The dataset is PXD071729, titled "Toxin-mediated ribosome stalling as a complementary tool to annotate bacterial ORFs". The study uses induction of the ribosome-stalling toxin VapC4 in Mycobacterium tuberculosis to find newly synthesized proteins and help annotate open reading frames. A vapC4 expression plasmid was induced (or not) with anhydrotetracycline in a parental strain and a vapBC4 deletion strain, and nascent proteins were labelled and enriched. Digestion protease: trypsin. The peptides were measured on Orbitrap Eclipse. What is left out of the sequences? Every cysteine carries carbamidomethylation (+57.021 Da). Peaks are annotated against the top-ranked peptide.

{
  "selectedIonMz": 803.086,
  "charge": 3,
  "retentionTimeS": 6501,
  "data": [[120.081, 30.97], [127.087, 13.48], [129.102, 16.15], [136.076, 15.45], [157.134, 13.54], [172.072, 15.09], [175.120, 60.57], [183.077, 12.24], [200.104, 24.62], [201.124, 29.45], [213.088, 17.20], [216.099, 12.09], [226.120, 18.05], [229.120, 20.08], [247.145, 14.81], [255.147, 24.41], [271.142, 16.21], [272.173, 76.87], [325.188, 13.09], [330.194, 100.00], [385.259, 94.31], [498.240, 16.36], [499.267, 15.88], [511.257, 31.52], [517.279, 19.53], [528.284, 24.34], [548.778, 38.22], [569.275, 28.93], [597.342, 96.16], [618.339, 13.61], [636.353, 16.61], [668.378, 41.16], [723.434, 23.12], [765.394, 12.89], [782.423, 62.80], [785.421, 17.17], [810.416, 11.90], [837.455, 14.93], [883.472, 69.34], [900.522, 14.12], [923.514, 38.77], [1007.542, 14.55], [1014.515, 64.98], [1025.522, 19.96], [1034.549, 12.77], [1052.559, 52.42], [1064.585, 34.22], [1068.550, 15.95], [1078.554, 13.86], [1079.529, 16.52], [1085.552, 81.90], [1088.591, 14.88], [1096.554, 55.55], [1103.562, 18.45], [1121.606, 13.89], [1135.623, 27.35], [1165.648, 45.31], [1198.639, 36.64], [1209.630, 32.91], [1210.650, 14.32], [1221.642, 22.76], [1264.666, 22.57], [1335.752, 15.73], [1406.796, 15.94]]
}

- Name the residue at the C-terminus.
  R, that is, arginine.

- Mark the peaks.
  175.120 → y1 +R
272.173 → y2 +P
385.259 → y3 +I
597.342 → y5 +PD
668.378 → y6 +A
782.423 → y7 +N
883.472 → y8 +T
1014.515 → y9 +M
1085.552 → y10 +A
1198.639 → y11 +I
528.284 → b6
810.416 → b9 +PAN
1025.522 → b11 +TN
1096.554 → b12 +A
1209.630 → b13 +L
255.147 → y2-NH3
765.394 → y7-NH3
511.257 → b6-NH3
1079.529 → b12-NH3
129.102 → a2
1068.550 → a12
172.072 → int GN
201.124 → int VT
213.088 → int PD
216.099 → int NT
229.120 → int DI
569.275 → int PANTNA

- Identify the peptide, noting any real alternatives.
  1) VGVTGNPANTNALIAMTNAPDIPR [firm, 99%]

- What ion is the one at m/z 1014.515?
  The ion at m/z 1014.515 is y9, corresponding to the last 9 residues (MTNAPDIPR), charge 1+.